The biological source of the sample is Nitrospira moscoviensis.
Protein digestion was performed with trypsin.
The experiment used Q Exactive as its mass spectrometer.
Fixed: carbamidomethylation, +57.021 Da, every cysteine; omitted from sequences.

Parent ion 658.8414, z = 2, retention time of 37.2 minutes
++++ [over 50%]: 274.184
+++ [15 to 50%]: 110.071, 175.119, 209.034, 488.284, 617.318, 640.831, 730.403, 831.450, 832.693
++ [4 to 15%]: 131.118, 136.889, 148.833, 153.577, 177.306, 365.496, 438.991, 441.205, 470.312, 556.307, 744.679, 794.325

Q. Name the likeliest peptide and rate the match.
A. VGSNQTIEVDVR
How sure: 99%
Alternatives: none in contention

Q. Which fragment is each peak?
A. 175.12 is y1, 274.18 is y2, 488.28 is y4, 617.32 is y5, 730.40 is y6, 831.45 is y7

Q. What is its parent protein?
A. Sigma-54 dependent transcriptional regulator (NITMOv2_3630, A0A0K2GHD4), residues 268 to 279.

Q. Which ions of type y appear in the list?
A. y1, y2, y4, y5, y6 and y7.

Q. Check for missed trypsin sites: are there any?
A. No missed cleavages.